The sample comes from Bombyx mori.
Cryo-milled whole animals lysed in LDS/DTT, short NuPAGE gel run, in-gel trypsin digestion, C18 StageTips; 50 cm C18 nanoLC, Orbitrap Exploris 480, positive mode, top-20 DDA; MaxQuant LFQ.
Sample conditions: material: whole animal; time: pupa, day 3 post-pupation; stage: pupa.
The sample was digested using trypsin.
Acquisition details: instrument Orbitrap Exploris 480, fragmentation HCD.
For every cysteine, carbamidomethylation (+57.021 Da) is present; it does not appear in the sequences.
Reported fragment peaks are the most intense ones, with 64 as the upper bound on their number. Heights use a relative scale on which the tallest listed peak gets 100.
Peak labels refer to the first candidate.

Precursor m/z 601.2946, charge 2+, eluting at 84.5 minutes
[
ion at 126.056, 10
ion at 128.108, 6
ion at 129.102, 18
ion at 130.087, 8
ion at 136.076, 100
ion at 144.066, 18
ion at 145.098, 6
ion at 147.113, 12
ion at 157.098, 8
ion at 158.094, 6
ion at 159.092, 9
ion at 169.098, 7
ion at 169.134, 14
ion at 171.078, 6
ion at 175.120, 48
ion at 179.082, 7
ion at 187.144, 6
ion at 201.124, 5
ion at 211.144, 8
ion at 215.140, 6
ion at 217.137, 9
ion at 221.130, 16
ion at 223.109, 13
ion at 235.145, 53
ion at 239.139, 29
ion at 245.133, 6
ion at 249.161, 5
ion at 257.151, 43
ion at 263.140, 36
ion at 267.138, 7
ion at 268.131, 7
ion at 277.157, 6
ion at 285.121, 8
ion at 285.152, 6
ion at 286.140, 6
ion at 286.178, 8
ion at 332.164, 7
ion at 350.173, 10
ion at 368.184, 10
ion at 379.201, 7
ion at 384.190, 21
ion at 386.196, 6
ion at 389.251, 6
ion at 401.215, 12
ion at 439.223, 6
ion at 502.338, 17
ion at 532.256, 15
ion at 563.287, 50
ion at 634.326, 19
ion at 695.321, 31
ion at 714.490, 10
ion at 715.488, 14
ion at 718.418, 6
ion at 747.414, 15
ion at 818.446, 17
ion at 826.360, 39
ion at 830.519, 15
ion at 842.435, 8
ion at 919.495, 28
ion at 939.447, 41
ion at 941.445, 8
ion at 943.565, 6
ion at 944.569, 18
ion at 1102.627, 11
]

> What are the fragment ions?
m/z 136.076: Imm-Y
m/z 235.145: a2+
m/z 175.120: y1+
m/z 939.447: y7+
m/z 826.360: y6+
m/z 263.140: b2+
m/z 695.321: y5+
m/z 384.190: y3-NH3+
m/z 532.256: y4+
m/z 401.215: y3+
m/z 158.094: y1-NH3+

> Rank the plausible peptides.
{"VYLMYMPER": 0.99}
Another precursor seems to contribute: VGTNDIVLTLR (2+, m/z 600.85): b2+ 157.098, y3+ 389.251, y4+ 502.338, y6+ 714.490, y8+ 943.565